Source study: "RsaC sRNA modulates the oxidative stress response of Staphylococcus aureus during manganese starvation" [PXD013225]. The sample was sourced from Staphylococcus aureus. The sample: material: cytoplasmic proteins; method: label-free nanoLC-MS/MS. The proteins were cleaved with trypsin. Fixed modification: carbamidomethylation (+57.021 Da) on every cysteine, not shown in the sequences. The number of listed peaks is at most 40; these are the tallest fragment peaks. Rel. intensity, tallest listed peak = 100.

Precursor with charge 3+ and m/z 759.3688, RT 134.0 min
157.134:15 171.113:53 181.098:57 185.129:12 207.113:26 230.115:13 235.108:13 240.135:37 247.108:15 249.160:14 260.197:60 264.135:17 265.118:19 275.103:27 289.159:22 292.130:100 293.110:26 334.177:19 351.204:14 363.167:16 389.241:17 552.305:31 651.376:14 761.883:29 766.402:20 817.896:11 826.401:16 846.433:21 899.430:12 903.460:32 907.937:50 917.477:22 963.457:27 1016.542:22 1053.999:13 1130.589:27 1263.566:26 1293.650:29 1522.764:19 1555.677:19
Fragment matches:
y2 +KL 260.20
y3 +E 389.24
y4 +Y 552.31
y5 +V 651.38
y6 +D 766.40
y7 +H 903.46
y8 +L 1016.54
y9 +N 1130.59
y10 +Y 1293.65
y12 +TQ 1522.76
y12++ 761.88
y13++ +E 826.40
y14++ +Y 907.94
b2 +VA 171.11
b3 +Y 334.18
y13-NH3++ 817.90
y14-NH3++ 899.43
y15-NH3++ 963.46
int AY-CO 207.11
int TQ 230.12
int AY 235.11
int YQ-CO 264.14
int YQ 292.13
int AYQ 363.17
Sequence: VAYQYETQYNLHDVYEKL [0.99]
Elemental formula: C105H150N24O33
Calculated mass: 2275.0797 Da
Error: +2.1 ppm
Share of listed intensity explained: 65%
Bond coverage: 14 of 17
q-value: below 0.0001
Protein match: Glutamyl-tRNA(Gln) amidotransferase subunit A (gatA, Q9RF07)
Residues: 468-485
Neutral mass: 2275.085 Da